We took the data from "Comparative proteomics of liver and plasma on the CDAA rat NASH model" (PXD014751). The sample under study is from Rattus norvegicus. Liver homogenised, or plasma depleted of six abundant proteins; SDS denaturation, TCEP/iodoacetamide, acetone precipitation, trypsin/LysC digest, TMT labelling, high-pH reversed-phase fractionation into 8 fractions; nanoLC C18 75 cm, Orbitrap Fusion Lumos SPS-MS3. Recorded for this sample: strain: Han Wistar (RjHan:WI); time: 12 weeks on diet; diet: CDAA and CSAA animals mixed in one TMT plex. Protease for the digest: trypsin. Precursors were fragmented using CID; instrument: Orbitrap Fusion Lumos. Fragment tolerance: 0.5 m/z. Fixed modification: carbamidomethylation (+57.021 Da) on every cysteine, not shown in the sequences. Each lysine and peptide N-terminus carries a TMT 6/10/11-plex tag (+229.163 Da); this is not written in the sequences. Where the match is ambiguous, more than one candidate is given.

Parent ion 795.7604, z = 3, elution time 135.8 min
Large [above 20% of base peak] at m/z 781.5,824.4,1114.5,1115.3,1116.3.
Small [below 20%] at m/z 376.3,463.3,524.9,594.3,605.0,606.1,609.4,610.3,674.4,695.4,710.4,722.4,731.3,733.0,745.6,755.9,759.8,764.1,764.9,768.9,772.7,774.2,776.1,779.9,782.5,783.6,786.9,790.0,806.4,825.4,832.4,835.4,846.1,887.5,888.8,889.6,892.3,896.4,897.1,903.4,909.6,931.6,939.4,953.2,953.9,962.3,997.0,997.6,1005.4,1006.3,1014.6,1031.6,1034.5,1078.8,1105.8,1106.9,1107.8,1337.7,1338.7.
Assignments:
376.3	y1
463.3	y2
524.9	b7(2+)
594.3	y3
609.4	b3
610.3	b3 isotope
674.4	b10(2+)
695.4	y4
722.4	b4
776.1	y12(2+)
781.5	b12(2+)
790.0	precursor-18(3+)
806.4	y5-18
824.4	y5
825.4	y5 isotope
832.4	y13(2+)
835.4	b5
846.1	b13(2+)
888.8	y14(2+)
896.4	b14(2+)
939.4	y6
1031.6	b7-17
1337.7	y10
1338.7	y10 isotope
Call: YSEILGRPTTVDETMSK
Posterior probability: 99%
Could also be: nothing close
Error: -2.9 ppm; Observed mass: 2384.259 Da; Peptide ends: one end was not made by the enzyme; Residues the ladder does not order: Y1-E3, G6-R7, P8-T10